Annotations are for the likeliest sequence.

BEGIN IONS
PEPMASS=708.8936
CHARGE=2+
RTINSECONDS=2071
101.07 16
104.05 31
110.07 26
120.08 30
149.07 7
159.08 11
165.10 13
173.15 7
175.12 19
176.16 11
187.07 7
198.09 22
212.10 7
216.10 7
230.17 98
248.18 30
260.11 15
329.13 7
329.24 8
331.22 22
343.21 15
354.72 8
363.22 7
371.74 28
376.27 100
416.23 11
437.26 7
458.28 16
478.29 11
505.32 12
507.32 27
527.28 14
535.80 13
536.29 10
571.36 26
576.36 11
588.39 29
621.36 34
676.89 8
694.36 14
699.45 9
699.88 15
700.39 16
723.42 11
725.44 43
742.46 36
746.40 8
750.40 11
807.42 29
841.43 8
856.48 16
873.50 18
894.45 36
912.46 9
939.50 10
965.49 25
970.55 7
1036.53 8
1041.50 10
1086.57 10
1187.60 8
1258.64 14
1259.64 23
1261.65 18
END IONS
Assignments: 376.27 y1 +K[TMT6plex] | 505.32 y2 +E | 576.36 y3 +A | 723.42 y4 +F | 939.50 y6 +SE | 1086.57 y7 +F | 331.22 b1 +[TMT6plex]-T | 478.29 b2 +F | 694.36 b4 +SE | 841.43 b5 +F | 912.46 b6 +A | 1041.50 b7 +E | 894.45 b6-H2O | 699.88 precursor-H2O^2+ | 120.08 imm. F | 230.17 cleaved tag | 700.39 precursor-H2O^2+ 13C
Candidate: [TMT6plex]-TFSEFAEK[TMT6plex] (0.99)
Molecular formula: C60[13C]8H103N11[15N]2O19
Error: +1.7 ppm
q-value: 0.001
Precursor neutral mass: 1415.773 Da
Specificity: one end was not made by the enzyme

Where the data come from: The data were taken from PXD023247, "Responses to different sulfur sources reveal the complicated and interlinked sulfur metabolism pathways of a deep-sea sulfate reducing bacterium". The sample was sourced from Oceanidesulfovibrio marinus. Sample details: run type: fraction series; strain: CS1; material: cells. The sample was digested using trypsin. Instrument: Q Exactive Plus (fragmentation by HCD).